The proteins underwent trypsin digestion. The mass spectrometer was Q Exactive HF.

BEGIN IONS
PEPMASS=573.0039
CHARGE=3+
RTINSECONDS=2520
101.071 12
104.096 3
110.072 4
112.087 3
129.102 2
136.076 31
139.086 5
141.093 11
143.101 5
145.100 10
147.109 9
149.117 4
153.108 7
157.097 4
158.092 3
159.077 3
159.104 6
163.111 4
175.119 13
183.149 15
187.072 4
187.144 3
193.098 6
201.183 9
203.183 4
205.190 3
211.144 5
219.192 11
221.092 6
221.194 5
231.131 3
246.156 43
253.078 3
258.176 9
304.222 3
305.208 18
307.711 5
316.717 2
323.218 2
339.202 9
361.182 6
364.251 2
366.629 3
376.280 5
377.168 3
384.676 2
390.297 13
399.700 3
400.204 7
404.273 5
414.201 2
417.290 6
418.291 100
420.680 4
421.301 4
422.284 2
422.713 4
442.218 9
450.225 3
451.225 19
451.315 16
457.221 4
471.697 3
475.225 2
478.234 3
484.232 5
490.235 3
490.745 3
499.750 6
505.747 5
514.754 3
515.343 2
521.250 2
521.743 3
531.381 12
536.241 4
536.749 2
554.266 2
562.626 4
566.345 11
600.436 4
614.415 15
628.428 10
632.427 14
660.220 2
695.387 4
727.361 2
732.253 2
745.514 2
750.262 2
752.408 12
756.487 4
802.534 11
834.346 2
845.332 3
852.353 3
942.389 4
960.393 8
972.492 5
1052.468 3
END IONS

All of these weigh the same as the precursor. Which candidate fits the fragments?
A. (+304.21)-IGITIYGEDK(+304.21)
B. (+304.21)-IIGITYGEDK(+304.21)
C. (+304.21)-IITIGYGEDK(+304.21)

Answer: C
Compare the matched b and y ions: 6 for A, 7 for B and 9 for C.

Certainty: high
Assignments:
imm(Y) 136.08
y1 451.32
y6-NH3^2 478.23
b2 531.38
y2 566.35
b3-H2O 614.42
b3 632.43
y3 695.39
b4 745.51
y4 752.41
b5 802.53
y6 972.49